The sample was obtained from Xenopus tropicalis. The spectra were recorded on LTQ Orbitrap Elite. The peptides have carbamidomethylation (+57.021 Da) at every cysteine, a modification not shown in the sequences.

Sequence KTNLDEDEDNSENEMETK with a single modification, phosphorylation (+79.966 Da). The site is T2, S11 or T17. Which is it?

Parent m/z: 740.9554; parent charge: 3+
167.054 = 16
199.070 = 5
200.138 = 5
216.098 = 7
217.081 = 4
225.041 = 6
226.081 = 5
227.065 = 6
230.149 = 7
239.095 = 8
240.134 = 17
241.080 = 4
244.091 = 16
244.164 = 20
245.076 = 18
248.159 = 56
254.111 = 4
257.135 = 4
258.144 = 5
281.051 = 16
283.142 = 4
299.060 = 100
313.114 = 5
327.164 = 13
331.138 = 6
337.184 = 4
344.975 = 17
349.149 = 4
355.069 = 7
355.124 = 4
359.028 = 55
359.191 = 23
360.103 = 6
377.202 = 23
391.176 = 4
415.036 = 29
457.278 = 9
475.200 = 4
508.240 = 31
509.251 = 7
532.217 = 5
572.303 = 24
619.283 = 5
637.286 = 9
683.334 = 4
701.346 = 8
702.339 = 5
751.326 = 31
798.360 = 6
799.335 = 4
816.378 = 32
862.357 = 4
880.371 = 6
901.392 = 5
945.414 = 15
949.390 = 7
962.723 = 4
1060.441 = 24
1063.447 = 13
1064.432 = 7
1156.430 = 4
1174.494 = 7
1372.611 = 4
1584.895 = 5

S11 is the modified position, so the peptide reads KTNLDEDEDNS(+79.97)ENEMETK. The observation of y2 at 248.159, y4 at 508.240 and y6 at 751.326 is consistent with S11 and inconsistent with T17. Evidence: b5 at 572.303, b7 at 816.378 and b9 at 1060.441. Fits S11. Does not fit T2.

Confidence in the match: 99%
Peaks accounted for: 216.098 [internal TN]; 217.081 [internal DE-CO]; 226.081 [internal EN-H2O]; 227.065 [internal DE-H2O]; 230.149 [b2]; 244.091 [internal EN]; 245.076 [internal DE]; 248.159 [y2]; 327.164 [b3-NH3]; 359.191 [y3-H2O]; 360.103 [internal DED]; 377.202 [y3]; 457.278 [b4]; 475.200 [y8-H3PO4++]; 508.240 [y4]; 509.251 [y4 M+1]; 532.217 [y9-H3PO4++]; 572.303 [b5]; 619.283 [y5-H2O]; 637.286 [y5]; 683.334 [b6-H2O]; 701.346 [b6]; 702.339 [b6 M+1]; 751.326 [y6]; 798.360 [b7-H2O]; 799.335 [b7-NH3]; 816.378 [b7]; 862.357 [y7-H2O]; 880.371 [y7]; 945.414 [b8]; 949.390 [y8-H3PO4]; 1060.441 [b9]; 1063.447 [y9-H3PO4]; 1064.432 [y9-H3PO4 M+1]; 1174.494 [b10]